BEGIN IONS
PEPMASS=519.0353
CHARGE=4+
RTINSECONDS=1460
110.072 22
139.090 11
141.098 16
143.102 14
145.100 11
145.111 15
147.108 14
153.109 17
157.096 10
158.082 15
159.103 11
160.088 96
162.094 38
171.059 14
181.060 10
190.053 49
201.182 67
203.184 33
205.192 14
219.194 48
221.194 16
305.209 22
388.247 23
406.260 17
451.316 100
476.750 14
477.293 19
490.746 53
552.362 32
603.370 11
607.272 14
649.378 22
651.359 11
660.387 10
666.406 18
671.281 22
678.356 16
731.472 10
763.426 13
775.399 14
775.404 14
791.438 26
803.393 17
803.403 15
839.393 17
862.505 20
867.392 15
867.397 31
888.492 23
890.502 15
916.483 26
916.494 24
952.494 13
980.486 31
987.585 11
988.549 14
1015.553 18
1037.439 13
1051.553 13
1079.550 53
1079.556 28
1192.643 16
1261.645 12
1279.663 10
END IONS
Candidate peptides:
* (ac)-M(ox)MGHRPVLVLSQNTK(itraq8) (75%)
* (ac)-MM(ox)GHRPVLVLSQNTK(itraq8) (25%)
Measured neutral mass: 2072.112 Da
Fragment ions (best match): imm H at 110.072; b_1 at 190.053; y_1 at 451.316; b_8^2+ at 490.746; y_2 at 552.362; y_3-17 at 649.378; y_3 at 666.406; b_5 at 671.281; b_14-17^2+ at 803.393; b_7-64 at 803.403; b_7 at 867.397; b_8-64 at 916.483; b_8 at 980.486; b_9-64 at 1015.553; a_9 at 1051.553; b_9 at 1079.550; b_10 at 1192.643; b_11-18 at 1261.645; b_11 at 1279.663

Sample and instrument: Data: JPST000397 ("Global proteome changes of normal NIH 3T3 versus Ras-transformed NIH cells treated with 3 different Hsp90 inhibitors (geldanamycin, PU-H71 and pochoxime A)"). This sample is of Mus musculus origin. Recorded for this sample: material: cultured fibroblast cells; time: 24 h treatment; medium: DMEM with 10% fetal bovine serum; mixed in run: normal NIH-3T3 and Ras-transformed NIH-3T3 cells treated with vehicle (DMSO), geldanamycin, PU-H71 or pochoxime A. The proteins underwent trypsin digestion. Instrument of acquisition: TripleTOF 5600.